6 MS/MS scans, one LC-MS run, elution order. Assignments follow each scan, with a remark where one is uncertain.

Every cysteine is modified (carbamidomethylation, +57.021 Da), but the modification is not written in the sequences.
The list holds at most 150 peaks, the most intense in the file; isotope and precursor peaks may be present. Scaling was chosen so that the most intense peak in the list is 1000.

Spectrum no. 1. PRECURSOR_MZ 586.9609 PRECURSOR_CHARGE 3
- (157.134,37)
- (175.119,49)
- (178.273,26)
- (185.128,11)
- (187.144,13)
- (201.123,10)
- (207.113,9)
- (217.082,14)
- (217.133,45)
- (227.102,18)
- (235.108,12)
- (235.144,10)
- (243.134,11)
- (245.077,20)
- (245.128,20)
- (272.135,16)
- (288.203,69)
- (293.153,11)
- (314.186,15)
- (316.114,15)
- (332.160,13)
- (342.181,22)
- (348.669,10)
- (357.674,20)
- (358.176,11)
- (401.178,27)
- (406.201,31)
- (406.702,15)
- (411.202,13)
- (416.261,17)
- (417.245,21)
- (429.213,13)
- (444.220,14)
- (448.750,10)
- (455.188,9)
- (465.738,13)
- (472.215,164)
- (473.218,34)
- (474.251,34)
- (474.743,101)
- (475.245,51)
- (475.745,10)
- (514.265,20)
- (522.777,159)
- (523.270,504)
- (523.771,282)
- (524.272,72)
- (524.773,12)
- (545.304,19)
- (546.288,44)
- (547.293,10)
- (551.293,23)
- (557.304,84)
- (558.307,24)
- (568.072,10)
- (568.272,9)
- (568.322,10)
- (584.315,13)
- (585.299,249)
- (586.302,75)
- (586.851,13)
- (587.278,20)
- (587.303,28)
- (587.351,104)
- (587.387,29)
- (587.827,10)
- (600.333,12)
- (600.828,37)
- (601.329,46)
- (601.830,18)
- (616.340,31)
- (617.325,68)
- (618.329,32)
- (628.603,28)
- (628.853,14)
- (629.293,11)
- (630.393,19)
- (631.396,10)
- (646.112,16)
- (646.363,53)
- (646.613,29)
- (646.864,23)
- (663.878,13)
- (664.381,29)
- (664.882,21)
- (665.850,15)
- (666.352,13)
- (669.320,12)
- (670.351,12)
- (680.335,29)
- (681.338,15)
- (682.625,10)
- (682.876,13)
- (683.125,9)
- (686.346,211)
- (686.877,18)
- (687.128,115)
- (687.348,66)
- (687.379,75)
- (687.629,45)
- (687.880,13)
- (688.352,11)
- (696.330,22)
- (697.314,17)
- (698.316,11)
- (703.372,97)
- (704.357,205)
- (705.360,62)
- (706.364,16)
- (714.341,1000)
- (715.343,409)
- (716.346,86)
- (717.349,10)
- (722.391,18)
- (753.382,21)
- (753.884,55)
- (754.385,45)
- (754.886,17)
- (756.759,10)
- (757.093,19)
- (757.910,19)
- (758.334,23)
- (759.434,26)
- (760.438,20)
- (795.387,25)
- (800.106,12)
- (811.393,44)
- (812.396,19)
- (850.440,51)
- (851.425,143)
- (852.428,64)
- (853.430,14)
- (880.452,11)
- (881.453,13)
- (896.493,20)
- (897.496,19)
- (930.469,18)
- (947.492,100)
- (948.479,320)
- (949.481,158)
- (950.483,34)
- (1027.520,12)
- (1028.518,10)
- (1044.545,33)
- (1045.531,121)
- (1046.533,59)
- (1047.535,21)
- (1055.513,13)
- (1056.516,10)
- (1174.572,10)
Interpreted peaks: 157.134 = internal-AI-CO, 175.119 = y1, 185.128 = internal-AI, 207.113 = internal-FS-CO, 217.082 = internal-DE-CO, 217.133 = internal-PF-CO, 227.102 = internal-EP, 235.108 = internal-FS, 243.134 = internal-IE, 245.077 = internal-DE, 245.128 = internal-PF, 272.135 = b2, 288.203 = y2, 293.153 = b5 2+, 316.114 = internal-DEA, 332.160 = internal-PFS, 342.181 = internal-PPF, 348.669 = b6-H2O 2+, 357.674 = b6 2+, 358.176 = b6 2+ 13C, 401.178 = b3, 406.201 = b7 2+, 406.702 = b7 2+ 13C, 417.245 = y3, 429.213 = internal-PPFS, 444.220 = a4, 455.188 = b4-NH3, 465.738 = y8-H2O 2+, 472.215 = b4, 473.218 = b4 13C, 474.743 = y8 2+, 475.245 = y8 2+ 13C, 475.745 = y8 2+ 13C2, 514.265 = y9-H2O 2+, 523.270 = y9 2+, 523.771 = y9 2+ 13C, 524.272 = y9 2+ 13C2, 524.773 = y9 2+ 13C3, 546.288 = y4, 547.293 = y4 13C, 557.304 = a5, 558.307 = a5 13C, 568.272 = b5-NH3, 585.299 = b5, 586.302 = b5 13C, 587.303 = b5 13C2, 617.325 = y5, 618.329 = y5 13C, 629.293 = internal-PPFSAE, 686.346 = y6-H2O, 687.348 = y6-H2O 13C, 696.330 = b6-H2O, 697.314 = b6-NH3, 698.316 = b6-NH3 13C, 704.357 = y6, 705.360 = y6 13C, 706.364 = y6 13C2, 714.341 = b6, 715.343 = b6 13C, 716.346 = b6 13C2, 717.349 = b6 13C3, 811.393 = b7, 812.396 = b7 13C, 851.425 = y7, 852.428 = y7 13C, 853.430 = y7 13C2, 930.469 = y8-H2O, 948.479 = y8, 949.481 = y8 13C, 950.483 = y8 13C2, 1027.520 = y9-H2O, 1028.518 = y9-H2O 13C, 1045.531 = y9, 1046.533 = y9 13C, 1047.535 = y9 13C2, 1055.513 = b9, 1056.516 = b9 13C, 1174.572 = y10
Proposed peptide: RDEAIEPPFSAEQ[Deamidated]LR (95%)
Precursor mass error: +1.4 ppm
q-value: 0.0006
Precursor neutral mass: 1757.861 Da

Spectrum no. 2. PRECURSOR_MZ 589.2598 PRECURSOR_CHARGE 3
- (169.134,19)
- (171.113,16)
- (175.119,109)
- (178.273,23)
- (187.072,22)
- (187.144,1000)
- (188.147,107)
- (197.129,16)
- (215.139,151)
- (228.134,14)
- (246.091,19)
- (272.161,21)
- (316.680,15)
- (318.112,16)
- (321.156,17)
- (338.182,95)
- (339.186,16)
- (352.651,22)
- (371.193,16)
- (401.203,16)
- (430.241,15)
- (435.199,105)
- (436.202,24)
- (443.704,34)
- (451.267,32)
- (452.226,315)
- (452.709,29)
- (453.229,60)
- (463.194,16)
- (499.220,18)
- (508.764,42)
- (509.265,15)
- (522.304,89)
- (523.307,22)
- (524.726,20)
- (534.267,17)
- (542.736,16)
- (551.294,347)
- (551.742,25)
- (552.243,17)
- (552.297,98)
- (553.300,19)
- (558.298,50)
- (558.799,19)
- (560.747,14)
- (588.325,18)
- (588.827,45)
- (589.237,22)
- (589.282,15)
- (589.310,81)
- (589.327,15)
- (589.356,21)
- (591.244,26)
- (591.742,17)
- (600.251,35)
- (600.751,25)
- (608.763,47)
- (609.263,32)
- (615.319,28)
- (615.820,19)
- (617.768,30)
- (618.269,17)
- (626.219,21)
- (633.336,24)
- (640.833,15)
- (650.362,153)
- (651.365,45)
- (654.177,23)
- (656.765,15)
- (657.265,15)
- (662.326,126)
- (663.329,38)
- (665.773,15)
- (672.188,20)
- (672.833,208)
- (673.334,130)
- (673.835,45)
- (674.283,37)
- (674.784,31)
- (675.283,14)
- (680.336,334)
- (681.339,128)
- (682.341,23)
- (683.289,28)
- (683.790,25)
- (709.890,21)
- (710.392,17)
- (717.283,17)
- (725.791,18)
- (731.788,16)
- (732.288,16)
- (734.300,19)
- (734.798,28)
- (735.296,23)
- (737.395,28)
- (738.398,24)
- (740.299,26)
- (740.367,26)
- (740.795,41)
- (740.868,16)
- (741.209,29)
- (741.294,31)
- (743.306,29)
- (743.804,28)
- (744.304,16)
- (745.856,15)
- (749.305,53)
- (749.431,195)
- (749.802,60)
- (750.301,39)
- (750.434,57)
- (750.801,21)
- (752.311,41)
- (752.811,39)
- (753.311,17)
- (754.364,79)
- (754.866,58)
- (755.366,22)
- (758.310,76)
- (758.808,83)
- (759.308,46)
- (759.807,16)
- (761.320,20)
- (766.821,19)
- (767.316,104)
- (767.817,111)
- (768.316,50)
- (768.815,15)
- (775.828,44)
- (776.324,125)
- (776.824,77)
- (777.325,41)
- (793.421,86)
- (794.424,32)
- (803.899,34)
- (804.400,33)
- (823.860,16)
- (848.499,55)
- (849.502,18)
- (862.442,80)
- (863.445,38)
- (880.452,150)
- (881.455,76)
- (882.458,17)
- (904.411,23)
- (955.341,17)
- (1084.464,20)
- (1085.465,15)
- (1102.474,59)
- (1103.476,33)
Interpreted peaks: 171.113 = internal-LG, 175.119 = y1, 187.072 = internal-GE, 187.144 = a2, 188.147 = a2 13C, 197.129 = b2-H2O, 215.139 = b2, 246.091 = internal-MN, 272.161 = b3, 318.112 = internal-GEM, 321.156 = y2-NH3, 338.182 = y2, 339.186 = y2 13C, 352.651 = y5 2+, 401.203 = b4, 435.199 = y3-NH3, 436.202 = y3-NH3 13C, 443.704 = y7-H2O 2+, 452.226 = y3, 452.709 = y7 2+, 453.229 = y3 13C, 534.267 = y4-NH3, 551.294 = y4, 551.742 = y9-H2O 2+, 552.243 = y9-H2O 2+ 13C, 552.297 = y4 13C, 553.300 = y4 13C2, 560.747 = y9 2+, 608.763 = y10-H2O 2+, 609.263 = y10-H2O 2+ 13C, 617.768 = y10 2+, 618.269 = y10 2+ 13C, 674.283 = y11-H2O 2+, 674.784 = y11-H2O 2+ 13C, 675.283 = y11-H2O 2+ 13C2, 683.289 = y11 2+, 683.790 = y11 2+ 13C, 767.316 = y13-H2O 2+, 767.817 = y13-H2O 2+ 13C, 768.316 = y13-H2O 2+ 13C2, 768.815 = y13-H2O 2+ 13C3, 776.324 = y13 2+, 776.824 = y13 2+ 13C, 777.325 = y13 2+ 13C2, 823.860 = y14-H2O 2+, 904.411 = y7, 1102.474 = y9-H2O, 1103.476 = y9-H2O 13C
Proposed peptide: TLGEMNSESLEVNYR with an aluminium ion in place of three protons (+23.958 Da); the site is not settled (90%)
Precursor neutral mass: 1764.758 Da

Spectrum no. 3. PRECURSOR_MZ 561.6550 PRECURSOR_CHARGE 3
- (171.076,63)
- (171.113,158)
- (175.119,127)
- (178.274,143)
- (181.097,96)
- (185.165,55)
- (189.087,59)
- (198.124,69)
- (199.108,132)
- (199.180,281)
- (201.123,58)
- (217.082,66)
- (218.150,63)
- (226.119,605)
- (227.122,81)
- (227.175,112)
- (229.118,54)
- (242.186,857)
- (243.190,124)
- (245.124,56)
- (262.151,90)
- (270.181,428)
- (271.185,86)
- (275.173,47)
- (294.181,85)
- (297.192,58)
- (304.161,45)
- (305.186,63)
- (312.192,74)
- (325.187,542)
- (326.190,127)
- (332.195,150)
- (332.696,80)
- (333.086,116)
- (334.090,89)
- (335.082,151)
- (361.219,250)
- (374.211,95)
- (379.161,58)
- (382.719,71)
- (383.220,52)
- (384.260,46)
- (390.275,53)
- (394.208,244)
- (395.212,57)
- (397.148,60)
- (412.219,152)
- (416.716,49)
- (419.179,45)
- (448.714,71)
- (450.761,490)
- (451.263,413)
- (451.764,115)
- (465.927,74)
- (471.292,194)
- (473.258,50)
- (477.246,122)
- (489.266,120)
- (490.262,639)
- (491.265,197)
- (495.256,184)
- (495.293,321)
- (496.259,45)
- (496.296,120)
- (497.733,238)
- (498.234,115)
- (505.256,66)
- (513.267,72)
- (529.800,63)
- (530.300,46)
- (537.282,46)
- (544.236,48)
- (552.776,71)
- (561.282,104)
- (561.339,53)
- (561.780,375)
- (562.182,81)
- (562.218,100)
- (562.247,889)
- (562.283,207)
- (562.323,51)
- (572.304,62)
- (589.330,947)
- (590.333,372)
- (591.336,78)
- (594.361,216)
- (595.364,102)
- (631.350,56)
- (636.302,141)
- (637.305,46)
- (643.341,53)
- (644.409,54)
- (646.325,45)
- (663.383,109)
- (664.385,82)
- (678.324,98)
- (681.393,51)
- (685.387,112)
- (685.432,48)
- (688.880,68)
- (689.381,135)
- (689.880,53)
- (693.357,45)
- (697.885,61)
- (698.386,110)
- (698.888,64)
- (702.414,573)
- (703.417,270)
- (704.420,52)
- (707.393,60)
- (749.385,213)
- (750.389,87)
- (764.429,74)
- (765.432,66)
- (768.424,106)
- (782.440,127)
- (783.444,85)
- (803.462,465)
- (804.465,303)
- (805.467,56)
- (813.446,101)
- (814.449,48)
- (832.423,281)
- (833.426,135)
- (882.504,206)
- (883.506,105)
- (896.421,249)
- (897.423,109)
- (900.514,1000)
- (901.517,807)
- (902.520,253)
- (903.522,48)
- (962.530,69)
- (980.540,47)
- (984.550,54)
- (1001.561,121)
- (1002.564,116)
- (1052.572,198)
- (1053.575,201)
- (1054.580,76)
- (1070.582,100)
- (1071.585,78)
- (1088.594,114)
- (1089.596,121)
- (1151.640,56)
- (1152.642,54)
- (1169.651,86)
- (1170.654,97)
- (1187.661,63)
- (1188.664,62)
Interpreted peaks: 171.076 = internal-ST-H2O, 171.113 = b1, 175.119 = y1, 181.097 = internal-TP-H2O, 189.087 = internal-ST, 198.124 = internal-PQ-CO, 199.108 = internal-TP, 201.123 = internal-VE-CO, 226.119 = internal-PQ, 227.122 = internal-PQ 13C, 229.118 = internal-VE, 242.186 = a2, 243.190 = a2 13C, 245.124 = y2-NH3, 262.151 = y2, 270.181 = b2, 271.185 = b2 13C, 294.181 = internal-PTL-H2O, 312.192 = internal-PTL, 325.187 = internal-VPQ, 326.190 = internal-VPQ 13C, 332.195 = b6-H2O 2+, 332.696 = b6-H2O 2+ 13C, 361.219 = y3, 382.719 = b7-H2O 2+, 383.220 = b7-H2O 2+ 13C, 412.219 = internal-PQVS, 450.761 = y8 2+, 451.263 = y8 2+ 13C, 451.764 = y8 2+ 13C2, 490.262 = y4, 491.265 = y4 13C, 495.293 = b4, 496.296 = b4 13C, 513.267 = internal-PQVST, 572.304 = y5-NH3, 589.330 = y5, 590.333 = y5 13C, 591.336 = y5 13C2, 594.361 = b5, 595.364 = b5 13C, 663.383 = b6-H2O, 664.385 = b6-H2O 13C, 681.393 = b6, 685.387 = y6-NH3, 697.885 = y13-H2O 2+, 698.386 = y13-H2O 2+ 13C, 698.888 = y13-H2O 2+ 13C2, 702.414 = y6, 703.417 = y6 13C, 704.420 = y6 13C2, 764.429 = b7-H2O, 765.432 = b7-H2O 13C, 782.440 = b7, 783.444 = b7 13C, 803.462 = y7, 804.465 = y7 13C, 805.467 = y7 13C2, 882.504 = y8-H2O, 883.506 = y8-H2O 13C, 900.514 = y8, 901.517 = y8 13C, 902.520 = y8 13C2, 903.522 = y8 13C3, 962.530 = b9-H2O, 980.540 = b9, 1001.561 = y9, 1002.564 = y9 13C, 1070.582 = y10-H2O, 1071.585 = y10-H2O 13C, 1088.594 = y10, 1089.596 = y10 13C, 1169.651 = y11-H2O, 1170.654 = y11-H2O 13C, 1187.661 = y11, 1188.664 = y11 13C
Proposed peptide: [Acetyl]-KVPQVSTPTLVEVSR isolated at M+1 (50%) / K[Acetyl]VPQVSTPTLVEVSR isolated at M+1 (45%)
Precursor neutral mass: 1681.943 Da (M+1 peak)

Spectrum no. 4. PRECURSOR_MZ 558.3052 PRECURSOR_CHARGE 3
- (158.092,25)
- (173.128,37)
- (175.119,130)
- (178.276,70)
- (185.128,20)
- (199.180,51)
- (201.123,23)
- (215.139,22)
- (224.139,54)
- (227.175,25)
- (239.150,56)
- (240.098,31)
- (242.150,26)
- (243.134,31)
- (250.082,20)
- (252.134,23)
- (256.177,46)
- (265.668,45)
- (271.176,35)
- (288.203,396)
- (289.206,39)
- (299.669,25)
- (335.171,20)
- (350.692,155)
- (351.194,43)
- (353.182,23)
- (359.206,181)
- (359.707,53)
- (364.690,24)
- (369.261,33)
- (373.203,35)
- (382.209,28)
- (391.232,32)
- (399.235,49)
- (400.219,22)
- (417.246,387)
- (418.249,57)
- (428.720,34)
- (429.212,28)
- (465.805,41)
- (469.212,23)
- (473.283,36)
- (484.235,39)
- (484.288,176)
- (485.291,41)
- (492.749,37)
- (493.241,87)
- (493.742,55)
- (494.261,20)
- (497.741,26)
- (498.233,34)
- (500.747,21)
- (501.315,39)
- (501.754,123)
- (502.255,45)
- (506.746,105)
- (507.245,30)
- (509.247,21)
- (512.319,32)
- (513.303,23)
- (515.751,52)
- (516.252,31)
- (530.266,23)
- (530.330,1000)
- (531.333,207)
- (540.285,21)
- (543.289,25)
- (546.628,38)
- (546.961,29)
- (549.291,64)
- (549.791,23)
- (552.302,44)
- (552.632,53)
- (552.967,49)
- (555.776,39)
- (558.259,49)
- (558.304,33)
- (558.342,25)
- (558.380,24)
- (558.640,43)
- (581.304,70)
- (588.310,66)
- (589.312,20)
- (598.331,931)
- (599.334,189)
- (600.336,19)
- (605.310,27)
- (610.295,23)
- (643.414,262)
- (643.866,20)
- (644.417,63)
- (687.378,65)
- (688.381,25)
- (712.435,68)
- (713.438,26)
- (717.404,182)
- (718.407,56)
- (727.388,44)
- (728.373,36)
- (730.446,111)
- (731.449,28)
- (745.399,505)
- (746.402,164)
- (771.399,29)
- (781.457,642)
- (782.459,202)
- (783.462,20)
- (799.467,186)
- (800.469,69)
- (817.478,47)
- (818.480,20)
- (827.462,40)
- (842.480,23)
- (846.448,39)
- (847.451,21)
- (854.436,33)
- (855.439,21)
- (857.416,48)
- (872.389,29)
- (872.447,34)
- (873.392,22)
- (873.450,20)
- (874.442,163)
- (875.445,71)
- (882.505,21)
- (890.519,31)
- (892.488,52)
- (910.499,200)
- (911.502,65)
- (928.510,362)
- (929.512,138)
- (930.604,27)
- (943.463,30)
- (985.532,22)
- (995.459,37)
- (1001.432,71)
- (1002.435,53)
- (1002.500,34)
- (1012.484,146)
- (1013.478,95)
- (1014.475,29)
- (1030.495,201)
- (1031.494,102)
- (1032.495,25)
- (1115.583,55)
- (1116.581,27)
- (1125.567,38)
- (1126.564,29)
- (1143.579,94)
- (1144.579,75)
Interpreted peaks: 158.092 = y1-NH3, 173.128 = internal-SI-CO, 175.119 = y1, 199.180 = internal-II-CO, 201.123 = internal-SI, 215.139 = internal-IE-CO, 227.175 = internal-II, 239.150 = b2-NH3, 243.134 = internal-IE, 256.177 = b2, 265.668 = y4 2+, 271.176 = y2-NH3, 288.203 = y2, 289.206 = y2 13C, 299.669 = b5 2+, 364.690 = b6-NH3 2+, 369.261 = b3, 373.203 = b6 2+, 391.232 = y7-H2O 2+, 399.235 = y3-H2O, 400.219 = y3-NH3, 417.246 = y3, 418.249 = y3 13C, 428.720 = b7-H2O 2+, 429.212 = b7-NH3 2+, 484.288 = b4, 485.291 = b4 13C, 506.746 = b9-H2O 2+, 507.245 = b9-H2O 2+ 13C, 512.319 = y4-H2O, 513.303 = y4-NH3, 515.751 = b9 2+, 516.252 = b9 2+ 13C, 530.330 = y4, 531.333 = y4 13C, 552.302 = prec-H2O 3+, 552.632 = prec-NH3 3+, 552.967 = prec-NH3 3+ 13C, 558.304 = prec 3+, 558.640 = prec 3+ 13C, 581.304 = b5-NH3, 598.331 = b5, 599.334 = b5 13C, 600.336 = b5 13C2, 643.414 = y5, 644.417 = y5 13C, 712.435 = y6-H2O, 713.438 = y6-H2O 13C, 717.404 = a6, 718.407 = a6 13C, 727.388 = b6-H2O, 728.373 = b6-NH3, 730.446 = y6, 731.449 = y6 13C, 745.399 = b6, 746.402 = b6 13C, 781.457 = y7-H2O, 782.459 = y7-H2O 13C, 783.462 = y7-H2O 13C2, 799.467 = y7, 800.469 = y7 13C, 846.448 = a7, 847.451 = a7 13C, 857.416 = b7-NH3, 874.442 = b7, 875.445 = b7 13C, 910.499 = y8-H2O, 911.502 = y8-H2O 13C, 928.510 = y8, 929.512 = y8 13C, 943.463 = b8, 1002.500 = a9, 1012.484 = b9-H2O, 1030.495 = b9, 1031.494 = b9 13C, 1032.495 = b9 13C2, 1115.583 = a10, 1116.581 = a10 13C, 1125.567 = b10-H2O, 1126.564 = b10-H2O 13C, 1143.579 = b10, 1144.579 = b10 13C
Proposed peptide: VRIDNFES[Dehydrated]SIIEIR (80%) / VRIDNFESS[Dehydrated]IIEIR (5%)
Precursor neutral mass: 1671.894 Da

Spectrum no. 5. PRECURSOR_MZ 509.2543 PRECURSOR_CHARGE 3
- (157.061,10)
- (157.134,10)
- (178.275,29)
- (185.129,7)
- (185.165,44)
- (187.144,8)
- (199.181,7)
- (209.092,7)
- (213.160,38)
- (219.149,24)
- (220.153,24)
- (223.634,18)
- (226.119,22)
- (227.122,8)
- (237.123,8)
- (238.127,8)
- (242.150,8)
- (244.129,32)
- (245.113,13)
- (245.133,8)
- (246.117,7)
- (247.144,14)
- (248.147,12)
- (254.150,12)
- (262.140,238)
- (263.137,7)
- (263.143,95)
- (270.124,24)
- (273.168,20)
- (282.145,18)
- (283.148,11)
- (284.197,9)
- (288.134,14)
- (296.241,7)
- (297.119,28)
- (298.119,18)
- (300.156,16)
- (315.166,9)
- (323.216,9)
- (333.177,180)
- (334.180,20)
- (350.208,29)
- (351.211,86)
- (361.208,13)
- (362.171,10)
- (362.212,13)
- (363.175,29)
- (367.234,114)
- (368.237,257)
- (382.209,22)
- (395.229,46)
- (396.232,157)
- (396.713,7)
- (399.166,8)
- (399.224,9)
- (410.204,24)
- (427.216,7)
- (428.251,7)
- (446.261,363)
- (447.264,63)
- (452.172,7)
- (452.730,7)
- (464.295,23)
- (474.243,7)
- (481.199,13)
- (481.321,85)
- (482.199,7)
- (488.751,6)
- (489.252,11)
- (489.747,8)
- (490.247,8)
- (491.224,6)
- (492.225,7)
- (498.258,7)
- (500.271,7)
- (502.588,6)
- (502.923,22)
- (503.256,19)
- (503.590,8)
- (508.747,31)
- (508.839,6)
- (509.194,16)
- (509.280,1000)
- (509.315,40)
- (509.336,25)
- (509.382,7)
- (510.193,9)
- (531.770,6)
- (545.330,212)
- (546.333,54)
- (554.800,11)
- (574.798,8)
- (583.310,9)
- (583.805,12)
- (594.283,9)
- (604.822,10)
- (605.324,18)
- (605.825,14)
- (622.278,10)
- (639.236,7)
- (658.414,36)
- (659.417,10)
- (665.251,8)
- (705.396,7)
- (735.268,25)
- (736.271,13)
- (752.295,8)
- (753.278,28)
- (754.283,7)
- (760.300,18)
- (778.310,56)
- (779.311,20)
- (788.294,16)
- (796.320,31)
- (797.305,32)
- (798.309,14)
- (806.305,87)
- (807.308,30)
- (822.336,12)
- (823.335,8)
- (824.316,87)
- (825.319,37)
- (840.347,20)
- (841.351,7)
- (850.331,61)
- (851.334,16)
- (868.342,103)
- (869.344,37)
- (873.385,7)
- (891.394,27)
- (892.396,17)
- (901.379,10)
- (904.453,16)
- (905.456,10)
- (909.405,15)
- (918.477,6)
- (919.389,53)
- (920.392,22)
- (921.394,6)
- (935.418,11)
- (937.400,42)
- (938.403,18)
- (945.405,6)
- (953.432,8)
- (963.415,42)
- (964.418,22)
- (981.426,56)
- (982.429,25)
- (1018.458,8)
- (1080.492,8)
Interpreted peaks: 157.134 = internal-AL-CO, 185.129 = internal-AL, 185.165 = internal-LV-CO, 213.160 = internal-LV, 223.634 = y4 2+, 242.150 = internal-GAL, 244.129 = y2-H2O, 245.113 = y2-NH3, 245.133 = y2-H2O 13C, 262.140 = y2, 263.143 = y2 13C, 273.168 = y5 2+, 284.197 = internal-ALV, 288.134 = a2, 298.119 = b2-H2O, 300.156 = internal-LAD, 315.166 = y3-H2O, 333.177 = y3, 334.180 = y3 13C, 399.166 = b3-H2O, 399.224 = internal-VLAD, 428.251 = y4-H2O, 446.261 = y4, 447.264 = y4 13C, 489.747 = y10-H2O 2+, 490.247 = y10-H2O 2+ 13C, 545.330 = y5, 546.333 = y5 13C, 658.414 = y6, 659.417 = y6 13C, 665.251 = b5-H2O, 797.305 = b7, 798.309 = b7 13C, 840.347 = a8, 841.351 = a8 13C, 850.331 = b8-H2O, 851.334 = b8-H2O 13C, 868.342 = b8, 869.344 = b8 13C, 953.432 = a9, 963.415 = b9-H2O, 964.418 = b9-H2O 13C, 981.426 = b9, 982.429 = b9 13C, 1080.492 = b10
Proposed peptide: EWTLEGGALVLADK + an aluminium ion in place of three protons (+23.958 Da) (site open) (40%)
Precursor neutral mass: 1524.741 Da

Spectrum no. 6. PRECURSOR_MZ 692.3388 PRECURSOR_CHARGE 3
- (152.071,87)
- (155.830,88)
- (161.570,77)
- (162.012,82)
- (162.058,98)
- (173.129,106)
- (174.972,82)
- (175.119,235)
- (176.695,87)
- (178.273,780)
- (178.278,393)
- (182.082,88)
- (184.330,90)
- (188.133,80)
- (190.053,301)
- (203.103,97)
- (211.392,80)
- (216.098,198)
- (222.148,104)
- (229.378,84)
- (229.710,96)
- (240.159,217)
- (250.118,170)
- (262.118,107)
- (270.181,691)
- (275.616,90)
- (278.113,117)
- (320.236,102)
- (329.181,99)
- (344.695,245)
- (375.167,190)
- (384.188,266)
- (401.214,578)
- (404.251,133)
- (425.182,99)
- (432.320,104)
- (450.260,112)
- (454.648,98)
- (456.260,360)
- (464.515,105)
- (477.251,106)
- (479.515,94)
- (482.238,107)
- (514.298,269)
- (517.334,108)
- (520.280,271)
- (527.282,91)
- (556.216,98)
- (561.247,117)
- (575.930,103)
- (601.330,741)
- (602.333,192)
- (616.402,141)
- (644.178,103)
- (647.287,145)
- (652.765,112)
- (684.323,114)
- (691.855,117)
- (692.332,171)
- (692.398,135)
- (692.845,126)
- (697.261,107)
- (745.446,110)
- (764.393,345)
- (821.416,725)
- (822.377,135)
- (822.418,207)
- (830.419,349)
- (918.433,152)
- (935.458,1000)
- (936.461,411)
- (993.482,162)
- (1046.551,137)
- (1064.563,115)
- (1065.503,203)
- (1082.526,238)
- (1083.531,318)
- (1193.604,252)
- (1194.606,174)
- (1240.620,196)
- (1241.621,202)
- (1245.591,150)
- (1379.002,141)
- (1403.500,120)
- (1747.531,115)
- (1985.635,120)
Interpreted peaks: 175.119 = y1, 250.118 = internal-YN-CO, 262.118 = internal-FN, 270.181 = b2, 278.113 = internal-YN, 375.167 = internal-PYN, 384.188 = y3-NH3, 401.214 = y3, 425.182 = internal-NYF, 456.260 = b3, 514.298 = y4, 561.247 = internal-WPYN, 601.330 = y5, 602.333 = y5 13C, 764.393 = y6, 821.416 = y7, 822.418 = y7 13C, 830.419 = b6, 918.433 = y8-NH3, 935.458 = y8, 936.461 = y8 13C, 993.482 = b7, 1065.503 = y9-NH3, 1082.526 = y9, 1083.531 = y9 13C, 1245.591 = y10
Proposed peptide: VK[Acetyl]WPYNYFNGYSLPER (85%) / [Acetyl]-VKWPYNYFNGYSLPER (10%)
Precursor mass error: -0.1 ppm
Precursor neutral mass: 2073.995 Da

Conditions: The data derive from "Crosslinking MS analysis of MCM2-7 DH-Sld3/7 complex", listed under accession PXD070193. In terms of species, the sample is from Saccharomyces cerevisiae. Crosslinking mass spectrometry was used to check the 3D organisation of the phosphorylated MCM2-7 double hexamer bound to Sld3-Sld7, especially the flexible Sld3/7 regions, in support of cryo-EM models. A single BS3-crosslinked preparation was digested and fractionated by size exclusion chromatography, and each fraction was analysed by LC-MS/MS, with some fractions injected twice. Recorded for this sample: run type: fraction series; material: purified MCM2-7 double hexamer-Sld3/Sld7 protein complex; treatment: BS3 crosslinking; dose: 5 mM BS3; extract: tryptic peptides, size exclusion enriched crosslinked peptides; fraction: SEC fraction 10. The proteins were cleaved with trypsin. Measurements were performed with Orbitrap Fusion Lumos as the instrument.